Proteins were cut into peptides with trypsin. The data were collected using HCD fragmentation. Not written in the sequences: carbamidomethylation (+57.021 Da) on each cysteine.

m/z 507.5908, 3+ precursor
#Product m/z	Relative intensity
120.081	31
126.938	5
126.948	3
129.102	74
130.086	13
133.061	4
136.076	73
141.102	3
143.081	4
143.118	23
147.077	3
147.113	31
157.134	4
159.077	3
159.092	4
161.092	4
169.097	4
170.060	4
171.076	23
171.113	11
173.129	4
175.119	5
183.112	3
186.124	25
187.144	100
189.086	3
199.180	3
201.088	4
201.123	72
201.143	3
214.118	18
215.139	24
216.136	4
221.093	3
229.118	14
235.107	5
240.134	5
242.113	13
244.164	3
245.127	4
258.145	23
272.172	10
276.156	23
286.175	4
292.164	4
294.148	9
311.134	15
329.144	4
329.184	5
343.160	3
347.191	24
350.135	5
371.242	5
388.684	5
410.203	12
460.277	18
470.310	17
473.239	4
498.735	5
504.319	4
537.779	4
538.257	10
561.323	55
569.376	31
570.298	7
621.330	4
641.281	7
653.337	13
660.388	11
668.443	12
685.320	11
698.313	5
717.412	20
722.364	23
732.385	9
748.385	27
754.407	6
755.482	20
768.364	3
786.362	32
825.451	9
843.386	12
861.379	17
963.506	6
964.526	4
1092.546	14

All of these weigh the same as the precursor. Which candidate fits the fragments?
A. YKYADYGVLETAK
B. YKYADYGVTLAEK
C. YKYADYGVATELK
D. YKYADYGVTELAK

Which one? B, YKYADYGVTLAEK.

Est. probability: 0.99
Fragment assignments: y1-H2O 129.102 | y1-NH3 130.086 | Imm-Y 136.076 | y1 147.113 | y2-H2O 258.145 | y2 276.156 | internal TLA 286.175 | b2 292.164 | y3-H2O 329.184 | y3 347.191 | internal YAD 350.135 | y4 460.277 | y5 561.323 | b5 641.281 | y6 660.388 | y7 717.412 | b7 861.379